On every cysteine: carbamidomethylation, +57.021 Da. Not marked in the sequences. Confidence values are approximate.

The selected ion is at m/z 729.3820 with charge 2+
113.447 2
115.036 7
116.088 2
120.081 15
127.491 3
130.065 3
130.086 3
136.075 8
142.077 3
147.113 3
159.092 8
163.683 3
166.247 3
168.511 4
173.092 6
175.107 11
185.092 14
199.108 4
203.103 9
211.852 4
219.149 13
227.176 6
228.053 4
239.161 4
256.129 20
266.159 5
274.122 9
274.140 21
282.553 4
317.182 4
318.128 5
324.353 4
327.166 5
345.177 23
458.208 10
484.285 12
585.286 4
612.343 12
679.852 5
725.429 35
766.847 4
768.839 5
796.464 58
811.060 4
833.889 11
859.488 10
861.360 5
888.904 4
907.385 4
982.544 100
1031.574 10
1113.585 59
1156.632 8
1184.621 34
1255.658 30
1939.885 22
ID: TTAAMWALQTVEK(+8.01)
Posterior probability: 99%
Modified residues: a heavy SILAC label on K13 | Formula: C58[13C]6H104N14[15N]2O20S | Intensity explained: 71% | Bond coverage: 8 of 12 | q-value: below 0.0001 | Source protein: Transmembrane protein 205 (TMEM205, Q6UW68) | Protein positions: 110-122 | Taxon: Homo sapiens | Observed mass: 1456.749 Da | Order not fixed by the main ion series: T10-K13
Interpreted peaks: 159.09 -> W immonium; 173.09 -> internal-TA; 175.11 -> a2; 185.09 -> b2-H2O; 203.10 -> b2; 256.13 -> b3-H2O; 266.16 -> y2-H2O; 274.12 -> internal-AAM; 274.14 -> b3; 317.18 -> a4; 318.13 -> internal-MW; 327.17 -> b4-H2O; 345.18 -> b4; 458.21 -> b5-H2O; 484.29 -> y4; 612.34 -> y5; 725.43 -> y6; 796.46 -> y7; 982.54 -> y8; 1113.59 -> y9; 1184.62 -> y10; 1255.66 -> y11

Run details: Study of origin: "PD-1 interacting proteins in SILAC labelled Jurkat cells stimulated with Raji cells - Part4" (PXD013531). Organism: Homo sapiens. Sample details: strain: Jurkat T cells with heavy-labelled Raji B cells; material: PD-1-OST affinity-purified complexes from cell lysate; extract: Strep-Tactin affinity purification. The peptides result from digestion with trypsin. Acquired on Orbitrap Fusion Lumos. Charge deconvolution was applied to those fragments whose charge was readable.